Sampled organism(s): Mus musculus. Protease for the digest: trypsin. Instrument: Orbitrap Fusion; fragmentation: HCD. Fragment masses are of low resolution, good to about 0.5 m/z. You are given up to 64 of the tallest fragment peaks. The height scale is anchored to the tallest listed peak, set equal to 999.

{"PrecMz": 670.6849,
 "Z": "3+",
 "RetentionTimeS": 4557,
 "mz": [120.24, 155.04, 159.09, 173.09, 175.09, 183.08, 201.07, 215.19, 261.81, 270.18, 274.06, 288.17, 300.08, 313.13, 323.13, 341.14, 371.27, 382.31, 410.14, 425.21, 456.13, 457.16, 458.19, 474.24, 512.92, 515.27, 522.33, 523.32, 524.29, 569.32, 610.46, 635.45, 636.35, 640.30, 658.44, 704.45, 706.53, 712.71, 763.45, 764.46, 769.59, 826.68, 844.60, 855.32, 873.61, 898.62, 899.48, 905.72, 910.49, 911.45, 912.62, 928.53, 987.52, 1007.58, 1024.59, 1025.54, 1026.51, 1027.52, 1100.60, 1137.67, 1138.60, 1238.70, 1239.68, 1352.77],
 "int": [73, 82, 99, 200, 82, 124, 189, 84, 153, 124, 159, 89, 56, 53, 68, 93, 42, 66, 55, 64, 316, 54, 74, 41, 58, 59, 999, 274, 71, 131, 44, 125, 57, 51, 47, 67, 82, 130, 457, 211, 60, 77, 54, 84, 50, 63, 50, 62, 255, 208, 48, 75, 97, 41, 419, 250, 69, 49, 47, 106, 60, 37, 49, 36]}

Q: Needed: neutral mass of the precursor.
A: The m/z less the proton mass (1.00728), all multiplied by 3, is 2009.033 Da.

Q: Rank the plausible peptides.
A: EASADLANTLNFGAIPHLR
Chance of being right: 0.99

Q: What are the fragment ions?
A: 173.09 -> a2, 175.09 -> y1, 183.08 -> b2-H2O, 201.07 -> b2, 261.81 -> y4^2+, 270.18 -> y2-H2O or b3-H2O, 288.17 -> y2 or b3, 341.14 -> b4-H2O, 382.31 -> y7^2+, 425.21 -> y3, 456.13 -> b5-H2O or y8^2+, 474.24 -> b5, 522.33 -> y4, 523.32 -> y4 M+1, 569.32 -> y10^2+ or b6-H2O, 635.45 -> y5, 636.35 -> y5 M+1, 640.30 -> b7-H2O, 658.44 -> b7, 706.53 -> y6, 712.71 -> y13^2+, 763.45 -> y7, 764.46 -> y7 M+1, 826.68 -> y15^2+, 855.32 -> b9-H2O, 905.72 -> y17^2+, 910.49 -> y8, 1007.58 -> y9-NH3, 1024.59 -> y9, 1025.54 -> y9 M+1, 1100.60 -> b11, 1137.67 -> y10, 1138.60 -> y10 M+1, 1238.70 -> y11, 1352.77 -> y12

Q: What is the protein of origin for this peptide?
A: Protein Shroom4 (Shroom4, Q1W617), residues 386 to 404.

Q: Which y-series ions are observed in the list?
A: y1, y3, y4, y5, y6, y7, y8, y9, y10, y11, y12, y13, y15 and y17.

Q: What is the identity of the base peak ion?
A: Assignment for m/z 522.33: y4, i.e. the last 4 residues (PHLR), charge 1+.

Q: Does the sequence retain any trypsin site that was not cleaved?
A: It has none.